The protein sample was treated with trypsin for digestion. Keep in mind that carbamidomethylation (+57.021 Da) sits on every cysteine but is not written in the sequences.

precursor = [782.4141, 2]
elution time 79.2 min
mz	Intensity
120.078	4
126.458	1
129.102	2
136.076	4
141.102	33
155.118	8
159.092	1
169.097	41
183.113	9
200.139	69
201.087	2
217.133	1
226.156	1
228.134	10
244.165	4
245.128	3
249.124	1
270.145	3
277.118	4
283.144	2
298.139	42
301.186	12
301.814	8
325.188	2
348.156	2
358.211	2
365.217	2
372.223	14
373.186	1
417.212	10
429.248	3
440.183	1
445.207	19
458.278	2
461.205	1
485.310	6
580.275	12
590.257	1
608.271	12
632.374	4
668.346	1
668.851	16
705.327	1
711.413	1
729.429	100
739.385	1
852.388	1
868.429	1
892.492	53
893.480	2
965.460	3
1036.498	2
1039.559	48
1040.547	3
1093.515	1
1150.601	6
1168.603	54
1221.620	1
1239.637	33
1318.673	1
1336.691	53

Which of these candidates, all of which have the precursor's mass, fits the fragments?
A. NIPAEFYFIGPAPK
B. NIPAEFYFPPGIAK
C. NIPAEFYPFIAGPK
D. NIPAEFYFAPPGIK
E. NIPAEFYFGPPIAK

C fits best.

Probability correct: 99%
Fragment matches:
mz,ion
729.429,y7
200.139,a2
1168.603,y10
1336.691,y12
892.492,y8
1039.559,y9
298.139,internal PAE
169.097,internal PA
1239.637,y11
141.102,internal PA-CO
445.207,internal PAEF
668.851,y12++
372.223,y4
301.186,y3
608.271,internal PAEFY
228.134,b2
485.310,y5
1150.601,y10-H2O
277.118,internal EF
136.076,imm(Y)
244.165,y2
632.374,y6
245.128,internal PF
429.248,internal PFIA
201.087,internal AE
365.217,y7++
348.156,internal AEF
325.188,b3
129.102,y1-H2O
358.211,internal PFI
249.124,internal EF-CO
217.133,internal PF-CO
705.327,internal PAEFYP
226.156,y2-H2O
1318.673,y12-H2O
440.183,internal EFY
1221.620,y11-H2O